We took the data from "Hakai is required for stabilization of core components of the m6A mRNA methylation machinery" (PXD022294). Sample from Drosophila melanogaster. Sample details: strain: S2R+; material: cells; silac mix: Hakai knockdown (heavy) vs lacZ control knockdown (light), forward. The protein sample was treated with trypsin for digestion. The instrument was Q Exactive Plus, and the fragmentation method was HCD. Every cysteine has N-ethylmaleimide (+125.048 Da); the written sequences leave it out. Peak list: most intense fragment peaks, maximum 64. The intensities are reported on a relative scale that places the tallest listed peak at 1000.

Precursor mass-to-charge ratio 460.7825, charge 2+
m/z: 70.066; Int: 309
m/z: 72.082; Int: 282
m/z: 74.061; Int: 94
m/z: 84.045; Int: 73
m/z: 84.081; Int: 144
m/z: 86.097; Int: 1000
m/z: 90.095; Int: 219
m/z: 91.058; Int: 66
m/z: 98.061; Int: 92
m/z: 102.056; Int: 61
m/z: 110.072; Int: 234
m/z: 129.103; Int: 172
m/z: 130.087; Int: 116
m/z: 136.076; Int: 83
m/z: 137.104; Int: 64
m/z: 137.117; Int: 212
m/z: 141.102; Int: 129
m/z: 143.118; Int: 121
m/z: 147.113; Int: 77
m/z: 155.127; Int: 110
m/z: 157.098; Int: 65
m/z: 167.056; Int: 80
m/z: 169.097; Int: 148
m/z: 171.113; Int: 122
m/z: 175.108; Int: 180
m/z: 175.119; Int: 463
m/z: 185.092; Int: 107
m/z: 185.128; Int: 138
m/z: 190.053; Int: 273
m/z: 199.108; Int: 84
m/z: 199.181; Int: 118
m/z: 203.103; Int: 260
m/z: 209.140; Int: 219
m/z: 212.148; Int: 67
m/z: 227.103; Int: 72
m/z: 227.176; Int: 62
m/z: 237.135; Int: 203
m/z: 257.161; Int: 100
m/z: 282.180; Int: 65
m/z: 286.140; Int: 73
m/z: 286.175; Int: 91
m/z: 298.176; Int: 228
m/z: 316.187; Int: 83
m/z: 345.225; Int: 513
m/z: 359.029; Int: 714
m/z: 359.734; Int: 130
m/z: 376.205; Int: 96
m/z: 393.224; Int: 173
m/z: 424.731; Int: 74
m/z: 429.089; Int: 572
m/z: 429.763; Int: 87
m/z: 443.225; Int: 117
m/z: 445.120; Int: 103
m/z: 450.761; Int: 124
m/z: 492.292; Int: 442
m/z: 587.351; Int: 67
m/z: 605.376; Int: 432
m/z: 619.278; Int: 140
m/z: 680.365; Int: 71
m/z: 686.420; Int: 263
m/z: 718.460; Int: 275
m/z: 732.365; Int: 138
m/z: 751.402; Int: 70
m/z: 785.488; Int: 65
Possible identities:
  TTIIVAHR[+10.0083] (very strong)
PTMs: a heavy SILAC label on R8 | Formula: C34[13C]6H71N9[15N]4O11 | Calculated monoisotopic mass: 919.5479 Da | Backbone bonds with an ion: 5 of 7 | Residues whose order the peaks leave open: A6-H7
Assignments: 72.082 is imm. V, 74.061 is a1, 86.097 is imm. L/I, 110.072 is imm. H, 175.108 is a2, 185.092 is b2-H2O, 185.128 is y1, 203.103 is b2, 298.176 is b3-H2O, 316.187 is b3, 359.734 is y6++, 393.224 is y3, 492.292 is y4, 605.376 is y5, 718.460 is y6